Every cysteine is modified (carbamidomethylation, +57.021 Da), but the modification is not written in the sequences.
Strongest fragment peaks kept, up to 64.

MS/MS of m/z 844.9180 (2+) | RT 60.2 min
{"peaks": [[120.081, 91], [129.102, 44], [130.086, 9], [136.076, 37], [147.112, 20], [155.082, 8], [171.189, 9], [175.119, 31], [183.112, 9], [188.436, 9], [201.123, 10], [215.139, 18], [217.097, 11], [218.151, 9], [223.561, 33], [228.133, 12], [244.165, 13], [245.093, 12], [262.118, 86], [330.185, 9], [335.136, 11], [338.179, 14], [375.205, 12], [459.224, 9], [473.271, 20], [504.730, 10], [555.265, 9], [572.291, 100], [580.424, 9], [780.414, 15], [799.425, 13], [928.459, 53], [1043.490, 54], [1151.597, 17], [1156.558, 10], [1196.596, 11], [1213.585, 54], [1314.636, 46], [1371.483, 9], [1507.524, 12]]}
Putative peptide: FNLTGLN(deam)EQVPHYR (99%)
Chemical formula: C76H113N21O23 | Theoretical neutral mass: 1687.8318 Da | Mass error: -6.1 ppm | Matched intensity: 69% | Backbone bonds with an ion: 10 of 13 | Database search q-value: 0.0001 | Neutral mass: 1687.821 Da
Peaks accounted for: [(120.081, "imm F"), (136.076, "imm Y"), (175.119, "y(1)"), (215.139, "int(LT)"), (228.133, "int(NL)"), (245.093, "b(2)-NH3"), (262.118, "b(2)"), (338.179, "y(2)"), (375.205, "b(3)"), (459.224, "b(4)-NH3"), (555.265, "y(4)-NH3"), (572.291, "y(4)"), (799.425, "y(6)"), (928.459, "y(7)"), (1043.490, "y(8)"), (1156.558, "y(9)"), (1196.596, "b(11)-H2O"), (1213.585, "y(10)"), (1314.636, "y(11)")]

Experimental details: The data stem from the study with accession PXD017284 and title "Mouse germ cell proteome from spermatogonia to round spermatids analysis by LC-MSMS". Sample source (organism): Mus musculus. The sample: material: male germ cells; fraction: fraction 3. The sample was digested using trypsin. How were the spectra acquired? On Q Exactive HF, using HCD.